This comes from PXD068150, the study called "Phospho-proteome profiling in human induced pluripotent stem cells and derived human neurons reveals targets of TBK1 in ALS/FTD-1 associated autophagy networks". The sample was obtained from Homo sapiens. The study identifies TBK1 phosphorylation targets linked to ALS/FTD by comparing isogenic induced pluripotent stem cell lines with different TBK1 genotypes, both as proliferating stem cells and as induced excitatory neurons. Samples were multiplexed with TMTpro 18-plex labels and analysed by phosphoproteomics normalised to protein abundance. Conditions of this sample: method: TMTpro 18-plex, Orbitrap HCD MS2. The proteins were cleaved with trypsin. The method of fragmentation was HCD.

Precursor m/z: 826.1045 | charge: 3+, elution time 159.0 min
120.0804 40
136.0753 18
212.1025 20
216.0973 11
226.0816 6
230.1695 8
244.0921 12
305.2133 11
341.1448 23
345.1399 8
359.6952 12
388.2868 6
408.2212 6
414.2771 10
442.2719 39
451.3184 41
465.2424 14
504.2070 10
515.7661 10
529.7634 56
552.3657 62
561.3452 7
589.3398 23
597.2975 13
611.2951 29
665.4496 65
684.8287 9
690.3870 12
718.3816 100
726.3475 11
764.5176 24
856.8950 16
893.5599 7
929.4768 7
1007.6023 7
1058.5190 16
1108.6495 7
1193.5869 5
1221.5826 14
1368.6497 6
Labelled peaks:
y1 +K(+304.21): 451.32
y2 +T: 552.37
y3 +L: 665.45
y4 +V: 764.52
y5 +E: 893.56
y6 +N: 1007.60
y7 +T: 1108.65
b1 +(+304.21)-H: 442.27
b2 +F: 589.34
b3 +E: 718.38
b3 2+: 359.70
b4 2+ +P: 408.22
b5 +N: 929.48
b5 2+: 465.24
b6 +E: 1058.52
b6 2+: 529.76
b7 +Y: 1221.58
b7 2+: 611.30
b8 +F: 1368.65
b8 2+: 684.83
b11 2+ +TNE: 856.90
b9-H2O 2+: 726.35
a1: 414.28
a2: 561.35
a3: 690.39
a7: 1193.59
PN internal: 212.10
TN internal: 216.10
NE-H2O internal: 226.08
NE internal: 244.09
EPN internal: 341.14
TNE internal: 345.14
PNEY internal: 504.21
Imm-F: 120.08
Imm-Y: 136.08
tag ion: 305.21
Interpretation: (+304.21)-HFEPNEYFTNEVLTK(+304.21) 99%
Chemical formula: C102[13C]14H172N22[15N]4O33
Monoisotopic mass: 2475.2931 Da
Share of listed intensity explained: 95%
Bonds covered: 14 of 14
Protein match: Nucleosome assembly protein 1-like 1 (NAP1L1, P55209)
Location: 217-231
Protein's organism: Homo sapiens
Termini: one end was not made by the enzyme
Residues whose order the peaks leave open: none